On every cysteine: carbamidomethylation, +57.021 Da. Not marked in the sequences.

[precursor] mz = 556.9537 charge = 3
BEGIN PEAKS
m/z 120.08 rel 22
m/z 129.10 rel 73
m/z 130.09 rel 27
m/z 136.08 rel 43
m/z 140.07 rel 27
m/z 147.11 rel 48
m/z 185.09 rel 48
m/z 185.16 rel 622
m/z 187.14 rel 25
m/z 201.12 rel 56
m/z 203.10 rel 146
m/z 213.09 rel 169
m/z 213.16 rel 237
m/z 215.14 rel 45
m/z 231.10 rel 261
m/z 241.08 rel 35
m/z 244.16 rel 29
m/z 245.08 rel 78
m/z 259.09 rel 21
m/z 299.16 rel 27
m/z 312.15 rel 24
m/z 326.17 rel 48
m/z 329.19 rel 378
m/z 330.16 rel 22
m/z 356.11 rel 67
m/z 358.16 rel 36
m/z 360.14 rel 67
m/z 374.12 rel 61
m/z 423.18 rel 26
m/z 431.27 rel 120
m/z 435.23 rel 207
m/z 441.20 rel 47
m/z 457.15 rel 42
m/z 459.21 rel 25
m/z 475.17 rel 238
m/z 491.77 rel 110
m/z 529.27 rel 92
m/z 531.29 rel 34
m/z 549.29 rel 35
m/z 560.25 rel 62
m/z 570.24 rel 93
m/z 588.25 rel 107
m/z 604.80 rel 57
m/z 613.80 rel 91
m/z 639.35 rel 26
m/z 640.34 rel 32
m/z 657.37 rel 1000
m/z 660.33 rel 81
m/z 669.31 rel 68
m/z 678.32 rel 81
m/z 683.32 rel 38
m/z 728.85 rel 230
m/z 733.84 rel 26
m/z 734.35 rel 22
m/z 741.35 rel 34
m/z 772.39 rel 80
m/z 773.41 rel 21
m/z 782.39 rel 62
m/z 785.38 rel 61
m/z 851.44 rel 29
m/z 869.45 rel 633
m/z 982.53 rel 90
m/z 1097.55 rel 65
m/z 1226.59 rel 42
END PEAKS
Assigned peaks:
  129.10 y1-H2O
  130.09 y1-NH3
  147.11 y1
  185.09 internal PD-CO
  185.16 a2
  187.14 internal LT-CO
  203.10 internal TE-CO
  213.09 internal PD
  213.16 b2
  215.14 internal LT
  231.10 internal TE
  241.08 internal EE-H2O
  245.08 internal ED
  259.09 internal EE
  326.17 internal DLP
  329.19 y5^2
  356.11 internal EED-H2O
  358.16 internal EDL
  360.14 internal TEE
  374.12 internal EED
  431.27 y3
  435.23 y7^2
  441.20 internal DLPD
  475.17 internal TEED
  491.77 y8^2
  549.29 y9^2
  604.80 y10-H2O^2
  613.80 y10^2
  639.35 y5-H2O
  640.34 y5-NH3
  657.37 y5
  669.31 b6-H2O
  678.32 y11^2
  728.85 y12^2
  772.39 y6
  782.39 b7-H2O
  785.38 y13^2
  851.44 y7-H2O
  869.45 y7
  982.53 y8
  1097.55 y9
  1226.59 y10
Sequences that fit:
1. VLTEEDLPDPEQRK, very high, 99%
Mods: none | Molecular formula: C71H117N19O27 | Calculated mass: 1667.8366 Da | Precursor mass error: +1.6 ppm | Bond coverage: 11 of 13 | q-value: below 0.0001 | Protein match: Germination protease (gpr, A0ABM5LZ34) | Location: 285-298 | Observed mass: 1667.839 Da | Order not fixed by the main ion series: P10-E11, Q12-R13

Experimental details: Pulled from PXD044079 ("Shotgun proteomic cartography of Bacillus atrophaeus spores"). Sample origin: Bacillus atrophaeus ATCC 9372. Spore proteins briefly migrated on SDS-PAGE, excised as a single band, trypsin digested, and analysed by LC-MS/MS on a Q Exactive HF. Recorded for this sample: strain: ATCC 9372; material: spores; extract: SDS-PAGE single band, trypsin digest. Proteolytic enzyme: trypsin. Instrument: Q Exactive HF.